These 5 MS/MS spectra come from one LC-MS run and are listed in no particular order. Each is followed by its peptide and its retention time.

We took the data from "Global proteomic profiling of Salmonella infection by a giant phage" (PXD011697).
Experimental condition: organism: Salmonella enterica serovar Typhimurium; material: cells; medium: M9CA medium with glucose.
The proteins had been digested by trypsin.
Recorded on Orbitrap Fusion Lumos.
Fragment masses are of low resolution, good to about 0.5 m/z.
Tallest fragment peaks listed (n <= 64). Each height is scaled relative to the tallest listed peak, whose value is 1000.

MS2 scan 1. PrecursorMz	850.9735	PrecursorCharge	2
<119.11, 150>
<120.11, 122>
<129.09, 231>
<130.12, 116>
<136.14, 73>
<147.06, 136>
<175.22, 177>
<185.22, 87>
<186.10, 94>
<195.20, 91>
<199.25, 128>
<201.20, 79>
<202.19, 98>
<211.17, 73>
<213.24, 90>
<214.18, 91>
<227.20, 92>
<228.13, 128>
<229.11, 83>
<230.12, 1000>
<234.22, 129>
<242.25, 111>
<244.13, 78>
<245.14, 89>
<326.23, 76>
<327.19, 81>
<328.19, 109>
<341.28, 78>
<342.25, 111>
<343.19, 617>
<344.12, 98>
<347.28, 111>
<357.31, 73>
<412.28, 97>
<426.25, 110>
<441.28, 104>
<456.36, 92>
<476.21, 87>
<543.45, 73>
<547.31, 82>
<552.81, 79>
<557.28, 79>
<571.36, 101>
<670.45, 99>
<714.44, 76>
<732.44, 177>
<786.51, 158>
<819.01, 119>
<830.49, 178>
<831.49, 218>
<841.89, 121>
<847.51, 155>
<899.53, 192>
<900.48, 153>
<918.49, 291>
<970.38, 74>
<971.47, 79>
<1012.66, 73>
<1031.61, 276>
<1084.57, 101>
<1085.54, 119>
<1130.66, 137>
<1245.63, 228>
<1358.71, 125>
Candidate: TQLIDVIADK(cam)AELSK (90%)
Assignments: 147.06 y1+; 234.22 y2+; 347.28 y3+; 476.21 y4+; 547.31 y5+; 732.44 y6+; 847.51 y7+; 918.49 y8+; 1031.61 y9+; 1130.66 y10+; 1245.63 y11+; 1358.71 y12+; 230.12 b2+; 343.19 b3+; 456.36 b4+; 571.36 b5+; 670.45 b6+; 129.09 y1-H2O+; 714.44 y6-H2O+; 213.24 b2-NH3+; 326.23 b3-NH3+; 202.19 a2+; 543.45 a5+; 841.89 prec-H2O++
RT (min): 72.0

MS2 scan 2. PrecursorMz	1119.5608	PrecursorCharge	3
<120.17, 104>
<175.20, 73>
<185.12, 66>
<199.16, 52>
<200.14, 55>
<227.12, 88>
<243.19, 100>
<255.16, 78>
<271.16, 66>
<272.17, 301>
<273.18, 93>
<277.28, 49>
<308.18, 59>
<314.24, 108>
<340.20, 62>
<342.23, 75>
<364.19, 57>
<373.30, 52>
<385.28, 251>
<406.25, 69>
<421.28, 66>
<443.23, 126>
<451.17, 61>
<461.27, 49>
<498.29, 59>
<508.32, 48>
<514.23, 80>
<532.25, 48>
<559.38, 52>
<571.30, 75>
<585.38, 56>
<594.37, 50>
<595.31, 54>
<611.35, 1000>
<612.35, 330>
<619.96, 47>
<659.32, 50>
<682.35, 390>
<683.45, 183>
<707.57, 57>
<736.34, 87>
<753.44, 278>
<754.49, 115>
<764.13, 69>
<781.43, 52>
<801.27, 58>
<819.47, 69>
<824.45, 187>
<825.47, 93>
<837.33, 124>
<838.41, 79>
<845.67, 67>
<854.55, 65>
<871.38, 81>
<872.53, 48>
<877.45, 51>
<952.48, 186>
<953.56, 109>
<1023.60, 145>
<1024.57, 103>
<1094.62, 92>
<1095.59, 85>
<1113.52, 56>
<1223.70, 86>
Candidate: ELW(diox)AGM(ox)TPPLLSSFEIEALEAAQAAAPELPR (90%)
Assignments: 175.20 y1+; 272.17 y2+; 385.28 y3+; 611.35 y5+; 682.35 y6+; 753.44 y7+; 824.45 y8+; 952.48 y9+; 1023.60 y10+; 1094.62 y11+; 1223.70 y12+; 243.19 b2+; 461.27 b3+; 532.25 b4+; 736.34 b6+; 837.33 b7+; 854.55 b15++; 255.16 y2-NH3+; 594.37 y5-NH3+; 443.23 b3-H2O+; 571.30 b5-H2O+; 514.23 y4+ or b4-H2O+; 120.17 Imm-F; 612.35 y5+ 13C; 683.45 y6+ 13C; 754.49 y7+ 13C; 838.41 b7+ 13C; 953.56 y9+ 13C; 1024.57 y10+ 13C
RT (min): 125.7

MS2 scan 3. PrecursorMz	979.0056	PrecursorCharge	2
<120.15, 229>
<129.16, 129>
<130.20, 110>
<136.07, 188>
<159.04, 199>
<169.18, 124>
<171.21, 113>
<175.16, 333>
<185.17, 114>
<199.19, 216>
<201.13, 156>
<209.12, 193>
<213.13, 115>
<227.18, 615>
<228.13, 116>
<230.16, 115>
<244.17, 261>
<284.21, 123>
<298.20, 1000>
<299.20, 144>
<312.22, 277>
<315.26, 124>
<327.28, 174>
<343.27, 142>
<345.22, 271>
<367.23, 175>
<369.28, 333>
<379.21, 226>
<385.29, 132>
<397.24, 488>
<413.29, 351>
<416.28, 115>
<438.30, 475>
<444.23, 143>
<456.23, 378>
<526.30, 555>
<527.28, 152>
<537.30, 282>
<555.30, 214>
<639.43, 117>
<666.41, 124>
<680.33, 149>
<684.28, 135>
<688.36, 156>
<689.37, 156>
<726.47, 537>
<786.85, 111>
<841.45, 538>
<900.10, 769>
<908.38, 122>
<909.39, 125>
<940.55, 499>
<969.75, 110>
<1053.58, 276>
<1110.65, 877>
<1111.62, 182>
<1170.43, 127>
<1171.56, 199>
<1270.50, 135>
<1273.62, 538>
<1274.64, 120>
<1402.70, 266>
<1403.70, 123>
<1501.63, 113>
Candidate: SAPEAVEYGLVDSILTHR (99%)
Assignments: 175.16 y1+; 312.22 y2+; 413.29 y3+; 526.30 y4+; 639.43 y5+; 726.47 y6+; 841.45 y7+; 940.55 y8+; 1053.58 y9+; 1110.65 y10+; 1273.62 y11+; 1402.70 y12+; 786.85 y14++; 900.10 y16++; 159.04 b2+; 385.29 b4+; 456.23 b5+; 555.30 b6+; 684.28 b7+; 367.23 b4-H2O+; 438.30 b5-H2O+; 537.30 b6-H2O+; 666.41 b7-H2O+; 136.07 Imm-Y; 1111.62 y10+ 13C; 1274.64 y11+ 13C; 1403.70 y12+ 13C
RT (min): 101.3

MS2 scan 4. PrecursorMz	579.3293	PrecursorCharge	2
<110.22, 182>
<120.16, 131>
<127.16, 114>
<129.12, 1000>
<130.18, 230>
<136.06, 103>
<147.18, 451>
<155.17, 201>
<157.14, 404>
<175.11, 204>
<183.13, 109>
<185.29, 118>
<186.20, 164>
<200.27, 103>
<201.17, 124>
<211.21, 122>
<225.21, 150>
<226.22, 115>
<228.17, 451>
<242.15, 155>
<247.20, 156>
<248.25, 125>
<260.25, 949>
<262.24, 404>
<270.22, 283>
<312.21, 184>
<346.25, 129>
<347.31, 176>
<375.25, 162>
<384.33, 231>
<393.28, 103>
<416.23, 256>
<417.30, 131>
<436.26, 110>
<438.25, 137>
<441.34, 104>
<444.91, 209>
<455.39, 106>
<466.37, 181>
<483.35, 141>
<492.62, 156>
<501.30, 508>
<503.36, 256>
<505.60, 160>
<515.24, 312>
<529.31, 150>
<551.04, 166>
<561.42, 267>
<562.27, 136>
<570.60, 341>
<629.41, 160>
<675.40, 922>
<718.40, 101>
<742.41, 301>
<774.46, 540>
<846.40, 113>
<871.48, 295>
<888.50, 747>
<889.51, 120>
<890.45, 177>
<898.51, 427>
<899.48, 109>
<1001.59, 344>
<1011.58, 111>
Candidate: GVLNVGDKDLK (99%)
Assignments: 147.18 y1+; 260.25 y2+; 375.25 y3+; 503.36 y4+; 675.40 y6+; 774.46 y7+; 888.50 y8+; 444.91 y8++; 1001.59 y9+; 501.30 y9++; 551.04 y10++; 157.14 b2+; 270.22 b3+; 384.33 b4+; 483.35 b5+; 898.51 b9+; 1011.58 b10+; 871.48 y8-NH3+; 466.37 b5-NH3+; 129.12 a2+; 242.15 a3+ or y2-H2O+; 570.60 prec-H2O++; 889.51 y8+ 13C; 899.48 b9+ 13C
RT (min): 49.9

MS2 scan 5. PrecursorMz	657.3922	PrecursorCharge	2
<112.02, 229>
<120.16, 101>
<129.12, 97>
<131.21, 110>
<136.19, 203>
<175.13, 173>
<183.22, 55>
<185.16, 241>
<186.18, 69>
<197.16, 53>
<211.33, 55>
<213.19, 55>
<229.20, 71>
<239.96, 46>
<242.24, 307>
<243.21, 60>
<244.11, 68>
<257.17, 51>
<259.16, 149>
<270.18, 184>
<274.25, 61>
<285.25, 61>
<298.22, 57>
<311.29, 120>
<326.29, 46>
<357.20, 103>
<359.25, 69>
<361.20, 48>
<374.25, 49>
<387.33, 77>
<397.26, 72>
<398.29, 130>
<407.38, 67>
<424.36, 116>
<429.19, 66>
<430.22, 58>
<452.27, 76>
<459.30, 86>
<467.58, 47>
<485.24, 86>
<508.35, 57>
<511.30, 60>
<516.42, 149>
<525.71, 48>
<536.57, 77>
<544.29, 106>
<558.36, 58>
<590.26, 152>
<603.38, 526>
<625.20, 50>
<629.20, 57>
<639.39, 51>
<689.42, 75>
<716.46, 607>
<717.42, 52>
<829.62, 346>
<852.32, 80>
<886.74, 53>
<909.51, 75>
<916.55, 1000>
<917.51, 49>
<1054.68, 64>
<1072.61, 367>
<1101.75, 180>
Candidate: GALK(fo)SILSELVR (90%)
Assignments: 175.13 y1+; 274.25 y2+; 387.33 y3+; 516.42 y4+; 603.38 y5+; 716.46 y6+; 829.62 y7+; 916.55 y8+; 1072.61 y9+; 129.12 b2+; 242.24 b3+; 398.29 b4+; 485.24 b5+; 257.17 y2-NH3+; 1054.68 y9-H2O+; 112.02 b2-NH3+; 909.51 b9-H2O+; 717.42 y6+ 13C; 917.51 y8+ 13C
RT (min): 101.5